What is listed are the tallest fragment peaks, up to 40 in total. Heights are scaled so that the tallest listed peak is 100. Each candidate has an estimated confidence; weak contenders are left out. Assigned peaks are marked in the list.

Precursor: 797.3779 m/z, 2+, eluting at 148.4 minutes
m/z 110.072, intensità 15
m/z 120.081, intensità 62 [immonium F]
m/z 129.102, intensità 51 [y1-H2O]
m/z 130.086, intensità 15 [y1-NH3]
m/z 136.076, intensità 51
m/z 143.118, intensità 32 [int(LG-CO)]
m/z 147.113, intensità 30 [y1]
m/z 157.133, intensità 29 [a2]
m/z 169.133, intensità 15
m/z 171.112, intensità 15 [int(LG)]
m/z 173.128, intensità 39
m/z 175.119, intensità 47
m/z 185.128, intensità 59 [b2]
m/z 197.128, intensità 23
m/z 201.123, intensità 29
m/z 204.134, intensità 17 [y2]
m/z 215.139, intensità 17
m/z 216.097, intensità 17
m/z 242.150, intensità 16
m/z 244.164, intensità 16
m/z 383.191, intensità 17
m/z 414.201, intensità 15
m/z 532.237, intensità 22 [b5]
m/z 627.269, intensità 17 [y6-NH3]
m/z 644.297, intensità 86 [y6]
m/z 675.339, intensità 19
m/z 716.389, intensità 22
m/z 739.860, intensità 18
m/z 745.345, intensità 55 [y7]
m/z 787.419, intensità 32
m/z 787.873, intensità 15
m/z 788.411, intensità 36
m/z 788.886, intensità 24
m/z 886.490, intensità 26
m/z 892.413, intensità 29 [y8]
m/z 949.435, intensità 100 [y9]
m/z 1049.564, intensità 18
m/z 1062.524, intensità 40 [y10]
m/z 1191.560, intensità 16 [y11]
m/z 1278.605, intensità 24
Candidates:
1. IAMSELGFTPNNDGK - very likely, 90%
Mass error: -5.8 ppm
Share of listed intensity explained: 55%
Neutral mass: 1592.741 Da
Termini: one end was not made by the enzyme
Residues the ladder does not order: I1-A2, M3-S4, P10-D13

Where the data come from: The sample: organism: Synechococcus; treatment: cyanophage infection. The peptides result from digestion with trypsin. The spectra come from Q Exactive, and fragmentation was by HCD.